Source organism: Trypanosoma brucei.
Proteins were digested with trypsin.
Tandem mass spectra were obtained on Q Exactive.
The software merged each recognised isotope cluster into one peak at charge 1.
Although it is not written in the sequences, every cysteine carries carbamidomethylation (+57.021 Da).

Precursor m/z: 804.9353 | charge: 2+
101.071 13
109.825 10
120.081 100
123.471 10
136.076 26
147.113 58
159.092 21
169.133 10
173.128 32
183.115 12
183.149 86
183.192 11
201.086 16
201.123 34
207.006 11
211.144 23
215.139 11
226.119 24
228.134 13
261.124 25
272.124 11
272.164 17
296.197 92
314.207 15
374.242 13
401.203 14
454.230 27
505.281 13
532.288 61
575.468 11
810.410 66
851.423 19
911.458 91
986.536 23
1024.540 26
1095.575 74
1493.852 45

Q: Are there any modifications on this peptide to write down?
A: No reportable modification.

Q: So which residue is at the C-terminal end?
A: K = lysine.

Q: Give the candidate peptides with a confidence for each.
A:
1. ISLAEALTGFTMNIK | very high

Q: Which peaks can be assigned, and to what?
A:
* 120.081 = imm F
* 147.113 = y1+
* 173.128 = a2+
* 183.115 = b2-H2O+
* 201.086 = int AE
* 201.123 = b2+
* 215.139 = int LT
* 228.134 = int NI
* 272.124 = int AEA
* 296.197 = b3-H2O+
* 314.207 = b3+
* 374.242 = y3+
* 401.203 = int SLAE
* 505.281 = y4+
* 810.410 = y7+
* 911.458 = y8+
* 1024.540 = y9+
* 1095.575 = y10+

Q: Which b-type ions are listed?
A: b2 and b3.

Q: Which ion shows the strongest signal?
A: At m/z 120.081: imm F, corresponding to the immonium ion of phenylalanine.